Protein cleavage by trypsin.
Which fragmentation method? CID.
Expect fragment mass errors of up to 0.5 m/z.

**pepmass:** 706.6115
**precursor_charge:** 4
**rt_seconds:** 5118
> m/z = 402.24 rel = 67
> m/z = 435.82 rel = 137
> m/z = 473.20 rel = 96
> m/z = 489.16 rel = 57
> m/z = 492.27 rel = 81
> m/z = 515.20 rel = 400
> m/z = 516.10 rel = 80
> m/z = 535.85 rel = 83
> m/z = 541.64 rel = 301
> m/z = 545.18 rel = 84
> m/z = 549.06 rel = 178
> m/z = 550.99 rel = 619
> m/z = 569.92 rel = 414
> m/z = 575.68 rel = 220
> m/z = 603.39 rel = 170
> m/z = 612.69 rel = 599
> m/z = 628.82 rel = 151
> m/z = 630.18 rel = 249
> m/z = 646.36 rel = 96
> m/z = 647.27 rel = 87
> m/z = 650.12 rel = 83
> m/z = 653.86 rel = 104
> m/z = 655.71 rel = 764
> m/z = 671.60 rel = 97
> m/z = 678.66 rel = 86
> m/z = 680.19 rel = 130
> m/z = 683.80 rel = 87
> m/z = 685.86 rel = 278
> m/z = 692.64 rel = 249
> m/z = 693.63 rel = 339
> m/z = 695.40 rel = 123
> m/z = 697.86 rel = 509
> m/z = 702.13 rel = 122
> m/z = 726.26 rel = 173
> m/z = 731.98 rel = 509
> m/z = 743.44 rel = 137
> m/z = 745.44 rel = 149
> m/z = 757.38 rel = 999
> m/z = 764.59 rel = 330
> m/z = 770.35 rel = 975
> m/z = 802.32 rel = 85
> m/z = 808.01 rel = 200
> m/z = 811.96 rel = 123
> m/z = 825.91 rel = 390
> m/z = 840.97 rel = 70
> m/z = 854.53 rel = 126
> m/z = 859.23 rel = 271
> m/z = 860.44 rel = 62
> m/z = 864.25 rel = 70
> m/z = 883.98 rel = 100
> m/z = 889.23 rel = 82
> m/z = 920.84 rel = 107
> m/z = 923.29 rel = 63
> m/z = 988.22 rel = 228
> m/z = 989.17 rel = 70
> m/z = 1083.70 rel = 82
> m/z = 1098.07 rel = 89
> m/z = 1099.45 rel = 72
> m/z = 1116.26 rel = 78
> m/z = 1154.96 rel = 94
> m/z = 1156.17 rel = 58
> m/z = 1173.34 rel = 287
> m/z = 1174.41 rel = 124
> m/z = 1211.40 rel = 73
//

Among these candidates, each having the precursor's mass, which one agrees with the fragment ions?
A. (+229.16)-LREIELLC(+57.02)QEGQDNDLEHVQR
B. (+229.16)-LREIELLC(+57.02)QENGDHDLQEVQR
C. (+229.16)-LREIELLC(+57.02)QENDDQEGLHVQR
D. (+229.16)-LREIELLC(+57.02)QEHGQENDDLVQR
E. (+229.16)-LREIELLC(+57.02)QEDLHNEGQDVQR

D = (+229.16)-LREIELLC(+57.02)QEHGQENDDLVQR. Matched b and y ion counts: 16 for A, 19 for B, 17 for C, 32 for D and 19 for E.

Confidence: 99%
Matched peaks:
- y3, 402.24
- y4, 515.20
- y5, 630.18
- y7, 859.23
- y8, 988.22
- y9, 1116.26
- y10, 1173.34
- y11++, 655.71
- y14++, 864.25
- y15++, 920.84
- b5++, 435.82
- b6++, 492.27
- b8++, 628.82
- b9++, 692.64
- b10++, 757.38
- b11++, 825.91
- b11+++, 550.99
- b12++, 854.53
- b12+++, 569.92
- b13+++, 612.69
- b15+++, 693.63
- b16+++, 731.98
- b17++, 1154.96
- b17+++, 770.35
- b18++, 1211.40
- b19+++, 840.97
- y9-NH3, 1099.45
- p-H2O++++, 702.13
- y4 isotope, 516.10
- y8 isotope, 989.17
- y10 isotope, 1174.41